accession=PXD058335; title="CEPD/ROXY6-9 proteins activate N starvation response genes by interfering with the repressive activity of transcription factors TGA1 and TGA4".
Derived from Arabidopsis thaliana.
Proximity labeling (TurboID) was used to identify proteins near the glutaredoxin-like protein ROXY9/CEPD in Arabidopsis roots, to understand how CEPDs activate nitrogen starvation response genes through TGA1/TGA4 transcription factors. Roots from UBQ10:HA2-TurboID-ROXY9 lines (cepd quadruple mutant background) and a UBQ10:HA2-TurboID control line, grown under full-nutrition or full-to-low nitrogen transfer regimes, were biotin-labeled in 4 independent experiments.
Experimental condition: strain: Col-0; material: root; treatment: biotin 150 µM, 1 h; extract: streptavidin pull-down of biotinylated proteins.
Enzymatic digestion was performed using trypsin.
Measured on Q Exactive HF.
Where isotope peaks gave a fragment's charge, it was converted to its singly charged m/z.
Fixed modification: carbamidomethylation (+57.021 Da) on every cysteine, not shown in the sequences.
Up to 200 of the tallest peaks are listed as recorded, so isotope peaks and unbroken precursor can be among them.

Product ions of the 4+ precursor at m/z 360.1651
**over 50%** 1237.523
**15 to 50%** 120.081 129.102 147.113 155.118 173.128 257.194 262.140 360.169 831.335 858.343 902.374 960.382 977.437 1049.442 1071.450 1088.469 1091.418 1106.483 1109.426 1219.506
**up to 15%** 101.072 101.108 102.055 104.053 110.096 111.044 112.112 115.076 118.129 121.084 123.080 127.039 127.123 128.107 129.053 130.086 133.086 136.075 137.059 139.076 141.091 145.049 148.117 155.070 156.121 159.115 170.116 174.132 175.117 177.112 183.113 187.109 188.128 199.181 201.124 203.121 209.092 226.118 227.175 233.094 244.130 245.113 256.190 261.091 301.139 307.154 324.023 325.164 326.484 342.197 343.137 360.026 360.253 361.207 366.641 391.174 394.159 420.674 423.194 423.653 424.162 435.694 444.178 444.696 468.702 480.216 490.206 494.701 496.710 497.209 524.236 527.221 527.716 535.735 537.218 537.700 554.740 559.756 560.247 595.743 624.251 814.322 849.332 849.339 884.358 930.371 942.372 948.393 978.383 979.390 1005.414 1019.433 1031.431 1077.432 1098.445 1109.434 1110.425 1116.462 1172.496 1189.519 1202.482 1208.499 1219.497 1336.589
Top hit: TVMENFVAFVDK and a calcium ion in place of two protons (+37.947 Da), position not fixed by the fragments, high, 90%
Species: Bos taurus | Observed mass: 1436.631 Da
Ion assignments: imm(K) at 101.108, imm(M) at 104.053, imm(F) at 120.081, imm(F) 13C at 121.084, y(1)-H2O at 129.102, y(1)-NH3 at 130.086, y(1) at 147.113, y(1) 13C at 148.117, a(2) at 173.128, a(2) 13C at 174.132, b(2)-H2O at 183.113, b(2) at 201.124, y(2)-H2O at 244.130, y(2)-NH3 at 245.113, y(2) at 262.140, a(8) at 902.374, b(8) at 930.371, a(9) at 1049.442, b(9) at 1077.432, y(9)-H2O at 1088.469, y(9) at 1106.483, y(10)-H2O at 1219.506, y(10) at 1237.523, y(11) at 1336.589